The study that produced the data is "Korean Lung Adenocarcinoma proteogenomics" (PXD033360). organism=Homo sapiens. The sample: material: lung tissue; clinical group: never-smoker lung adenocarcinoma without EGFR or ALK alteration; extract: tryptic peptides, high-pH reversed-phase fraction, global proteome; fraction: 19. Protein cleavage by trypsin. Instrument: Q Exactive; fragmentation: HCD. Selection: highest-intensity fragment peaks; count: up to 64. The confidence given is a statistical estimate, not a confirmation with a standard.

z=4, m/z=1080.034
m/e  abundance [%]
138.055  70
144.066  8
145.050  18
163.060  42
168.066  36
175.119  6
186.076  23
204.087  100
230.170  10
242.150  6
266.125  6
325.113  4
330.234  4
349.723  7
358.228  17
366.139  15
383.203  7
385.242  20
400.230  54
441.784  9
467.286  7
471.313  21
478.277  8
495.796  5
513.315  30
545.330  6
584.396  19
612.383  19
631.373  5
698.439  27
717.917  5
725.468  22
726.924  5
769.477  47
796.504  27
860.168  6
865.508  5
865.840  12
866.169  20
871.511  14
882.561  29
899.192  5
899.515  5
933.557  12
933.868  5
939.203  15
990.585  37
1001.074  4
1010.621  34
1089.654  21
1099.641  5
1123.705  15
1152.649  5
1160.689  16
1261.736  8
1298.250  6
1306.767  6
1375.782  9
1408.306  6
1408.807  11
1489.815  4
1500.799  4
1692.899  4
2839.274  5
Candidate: [+229.1629]-QLINALQIN[+1702.5813]NTAVGHALVLPAGR at M+2 (good)
Chemical formula: C177[13C]4H305N36[15N]O82
Explained intensity: 80%
Backbone bonds with an ion: 20 of 22
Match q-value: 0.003
Source protein: Collagen alpha-3(VI) chain (COL6A3, P12111)
Residues: 2550-2572
Neutral mass: 4316.107 Da (M+2 peak)
Residues the ladder does not order: P20-G22
Peak identities:
138.055  HexNAc fragment
144.066  HexNAc fragment
168.066  HexNAc-2H2O
175.119  y1
186.076  HexNAc-H2O
204.087  HexNAc
230.170  intact tag
242.150  int. LQ
266.125  int. GHA
330.234  a1
358.228  b1
366.139  HexHexNAc
383.203  y4-NH3
400.230  y4
467.286  y9 2+
471.313  b2
495.796  y10 2+
513.315  y5
545.330  y11 2+
584.396  b3
612.383  y6
631.373  y13 2+
698.439  b4
725.468  y7
769.477  b5
796.504  y8
871.511  Y0 3+
882.561  b6
933.557  y9
939.203  Y1 3+
990.585  y10
1001.074  b17 2+
1010.621  b7
1089.654  y11
1123.705  b8
1160.689  y12
1261.736  y13
1306.767  Y0 2+
1375.782  y14
1408.306  Y1 2+
1408.807  Y1 2+ M+1
1489.815  y15